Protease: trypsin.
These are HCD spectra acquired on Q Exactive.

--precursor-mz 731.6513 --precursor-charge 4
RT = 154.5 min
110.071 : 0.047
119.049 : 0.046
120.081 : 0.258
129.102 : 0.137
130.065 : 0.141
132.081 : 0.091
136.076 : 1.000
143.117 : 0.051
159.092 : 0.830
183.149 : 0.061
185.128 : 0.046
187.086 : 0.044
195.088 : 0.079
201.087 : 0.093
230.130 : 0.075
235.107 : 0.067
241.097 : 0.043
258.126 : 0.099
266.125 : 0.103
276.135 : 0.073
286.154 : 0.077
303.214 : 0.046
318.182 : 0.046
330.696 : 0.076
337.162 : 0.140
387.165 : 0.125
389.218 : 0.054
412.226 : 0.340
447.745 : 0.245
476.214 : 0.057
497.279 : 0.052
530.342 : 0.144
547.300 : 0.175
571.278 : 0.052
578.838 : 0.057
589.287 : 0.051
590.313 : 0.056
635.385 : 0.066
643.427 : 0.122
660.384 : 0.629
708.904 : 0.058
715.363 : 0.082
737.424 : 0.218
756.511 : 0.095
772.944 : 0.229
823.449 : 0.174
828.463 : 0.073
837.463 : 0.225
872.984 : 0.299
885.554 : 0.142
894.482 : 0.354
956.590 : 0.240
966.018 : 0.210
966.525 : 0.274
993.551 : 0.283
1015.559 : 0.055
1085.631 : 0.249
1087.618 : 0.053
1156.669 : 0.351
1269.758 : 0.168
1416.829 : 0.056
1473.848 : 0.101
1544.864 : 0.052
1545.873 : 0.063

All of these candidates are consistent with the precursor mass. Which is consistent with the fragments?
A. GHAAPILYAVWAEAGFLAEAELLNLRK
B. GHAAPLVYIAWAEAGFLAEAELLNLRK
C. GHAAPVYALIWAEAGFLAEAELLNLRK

A; GHAAPILYAVWAEAGFLAEAELLNLRK.

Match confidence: firm
Assignments: 110.071 -> immonium H; 120.081 -> immonium F; 129.102 -> y1-H2O; 136.076 -> immonium Y; 159.092 -> immonium W; 185.128 -> internal-LA; 195.088 -> b2; 201.087 -> internal-AE; 230.130 -> internal-WA-CO; 235.107 -> internal-YA; 258.126 -> internal-WA; 266.125 -> b3; 276.135 -> internal-AGF; 286.154 -> internal-VW; 303.214 -> y2; 318.182 -> internal-GFL; 330.696 -> b7++; 337.162 -> b4; 387.165 -> internal-WAE; 389.218 -> internal-AGFL; 412.226 -> b8++; 447.745 -> b9++; 497.279 -> b10++; 530.342 -> y4; 547.300 -> b6; 578.838 -> y10++; 590.313 -> b11++; 635.385 -> y11++; 643.427 -> y5; 660.384 -> b7; 737.424 -> y13++; 756.511 -> y6; 772.944 -> y14++; 823.449 -> b8; 828.463 -> y15-H2O++; 837.463 -> y15++; 872.984 -> y16++; 885.554 -> y7; 894.482 -> b9; 956.590 -> y8; 966.018 -> y17++; 966.525 -> y17++ 13C; 993.551 -> b10; 1015.559 -> y18++; 1085.631 -> y9; 1156.669 -> y10; 1269.758 -> y11; 1416.829 -> y12; 1473.848 -> y13; 1544.864 -> y14; 1545.873 -> y14 13C